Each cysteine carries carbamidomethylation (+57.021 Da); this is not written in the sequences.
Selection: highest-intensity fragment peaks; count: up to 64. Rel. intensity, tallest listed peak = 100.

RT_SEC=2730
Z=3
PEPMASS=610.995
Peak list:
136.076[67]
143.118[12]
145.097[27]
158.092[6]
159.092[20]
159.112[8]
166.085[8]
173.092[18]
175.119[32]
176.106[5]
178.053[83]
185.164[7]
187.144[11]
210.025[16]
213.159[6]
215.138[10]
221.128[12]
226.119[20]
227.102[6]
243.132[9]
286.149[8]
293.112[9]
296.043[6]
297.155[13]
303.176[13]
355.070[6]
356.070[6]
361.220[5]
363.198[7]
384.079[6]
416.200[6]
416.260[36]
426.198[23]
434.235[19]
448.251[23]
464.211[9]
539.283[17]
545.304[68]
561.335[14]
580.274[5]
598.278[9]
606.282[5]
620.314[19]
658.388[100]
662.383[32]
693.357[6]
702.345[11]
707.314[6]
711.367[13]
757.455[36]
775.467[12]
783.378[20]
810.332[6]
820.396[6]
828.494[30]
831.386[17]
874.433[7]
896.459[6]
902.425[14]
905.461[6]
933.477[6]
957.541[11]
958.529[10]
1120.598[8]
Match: TAPQAELYEAVLEIQR
Confidence: very strong
Other contenders: n/a
Monoisotopic mass: 1829.9523 Da
Share of listed intensity explained: 58%
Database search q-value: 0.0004
From protein: Xaa-Pro aminopeptidase 3 (XPNPEP3, Q9NQH7)
Observed mass: 1829.963 Da
Cleavage: one end was not made by the enzyme
Peaks accounted for: immonium Y = 136.076, a2 = 145.097, y1-NH3 = 158.092, b2 = 173.092, y1 = 175.119, internal VL-CO = 185.164, internal VL = 213.159, internal EL-CO = 215.138, internal PQ = 226.119, internal EL = 243.132, y2-NH3 = 286.149, internal YE = 293.112, internal APQ = 297.155, y2 = 303.176, y3 = 416.260, internal PQAE = 426.198, internal PQAEL = 539.283, y4 = 545.304, b6-H2O = 580.274, b6 = 598.278, y5 = 658.388, b7-H2O = 693.357, internal PQAELY = 702.345, b7 = 711.367, y6 = 757.455, y7 = 828.494, b8 = 874.433, y8 = 957.541, y9 = 1120.598

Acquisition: The analysed material came from Homo sapiens. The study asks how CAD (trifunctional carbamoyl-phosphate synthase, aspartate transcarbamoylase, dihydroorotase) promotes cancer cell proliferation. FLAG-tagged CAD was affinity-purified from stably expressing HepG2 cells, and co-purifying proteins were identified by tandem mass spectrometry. The sample: strain: HepG2; material: cell lysate; genotype: stable expression of FLAG-tagged CAD; treatment: pull-down with bait FLAG-CAD; extract: anti-FLAG M2 affinity purification, on-bead tryptic digest. Protease for the digest: trypsin. How were the spectra acquired? On Q Exactive, using HCD.